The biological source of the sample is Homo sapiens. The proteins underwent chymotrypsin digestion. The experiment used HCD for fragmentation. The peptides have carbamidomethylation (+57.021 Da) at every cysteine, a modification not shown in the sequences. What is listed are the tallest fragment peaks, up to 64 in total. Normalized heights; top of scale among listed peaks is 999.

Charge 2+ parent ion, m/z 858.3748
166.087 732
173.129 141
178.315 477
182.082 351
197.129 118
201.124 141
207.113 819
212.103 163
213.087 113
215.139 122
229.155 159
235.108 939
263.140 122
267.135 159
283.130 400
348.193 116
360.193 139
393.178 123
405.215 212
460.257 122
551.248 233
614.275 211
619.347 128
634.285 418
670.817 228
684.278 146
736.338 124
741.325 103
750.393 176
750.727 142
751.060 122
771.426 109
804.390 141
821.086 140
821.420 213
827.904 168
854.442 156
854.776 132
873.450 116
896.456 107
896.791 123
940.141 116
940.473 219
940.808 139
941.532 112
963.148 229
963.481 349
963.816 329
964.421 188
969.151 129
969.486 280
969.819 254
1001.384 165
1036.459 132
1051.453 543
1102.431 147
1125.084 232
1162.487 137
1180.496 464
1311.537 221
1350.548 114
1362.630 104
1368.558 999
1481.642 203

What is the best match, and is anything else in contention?
SFLGMESCGIHETTF
P(correct): 0.99
Could also be: nothing close

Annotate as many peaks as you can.
- 166.087: y_1
- 267.135: y_2
- 634.285: y_5
- 804.390: y_7
- 964.421: y_8
- 1051.453: y_9
- 1180.496: y_10
- 1311.537: y_11
- 1368.558: y_12
- 1481.642: y_13
- 741.325: y_13++
- 235.108: b_2
- 348.193: b_3
- 405.215: b_4
- 1162.487: y_10-H2O
- 1350.548: y_12-H2O
- 207.113: a_2